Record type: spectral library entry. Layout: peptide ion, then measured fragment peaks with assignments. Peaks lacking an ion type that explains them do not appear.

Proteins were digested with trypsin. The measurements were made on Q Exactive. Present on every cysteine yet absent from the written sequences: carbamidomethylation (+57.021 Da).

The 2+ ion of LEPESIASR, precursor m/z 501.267
<pre>
70.066 <36> [immonium P]
84.045 <1> [immonium E-18]
86.097 <29> [immonium L/I]
102.056 <6> [immonium E]
158.093 <1> [y1-17]
175.119 <5> [y1]
199.108 <14> [internal EP-28]
215.139 <22> [a2]
227.103 <10> [internal EP]
243.134 <8> [b2]
245.125 <1> [y2-17]
262.151 <2> [y2]
296.123 <1> [internal PES-18]
314.135 <6> [internal PES]
316.162 <2> [y3-17]
333.188 <8> [y3]
371.198 <5> [y7-18^2+]
446.272 <6> [y4]
515.292 <1> [y5-18]
533.304 <55> [y5]
644.337 <4> [y6-18]
662.346 <37> [y6]
741.388 <2> [y7-18]
742.376 <3> [y7-17]
759.399 <100> [y7]
</pre>
Conf.: very high, 99%

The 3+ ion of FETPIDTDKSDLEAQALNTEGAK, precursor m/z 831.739
<pre>
183.149 <34> [internal PI-28]
199.108 <15> [internal TP]
201.123 <22> [y2-17]
211.144 <20> [internal PI]
249.123 <72> [a2]
275.172 <20> [y3]
277.118 <92> [b2]
326.170 <23> [internal PID]
378.166 <20> [b3]
404.214 <13> [y4]
505.261 <22> [y5]
542.246 <20> [internal PIDTD]
619.306 <55> [y6]
732.388 <71> [y7]
803.426 <100> [y8]
872.399 <13> [b16-18^2+]
914.463 <21> [y9-17]
931.485 <50> [y9]
985.490 <21> [y10-17]
1002.523 <71> [y10]
1050.014 <11> [y20-17^2+]
1114.527 <30> [y11-17]
1131.565 <34> [y11]
1244.651 <12> [y12]
1446.703 <39> [y14]
1574.789 <22> [y15]
2116.036 <95> [y20]
2217.083 <26> [y21]
</pre>
Conf.: very high, 99%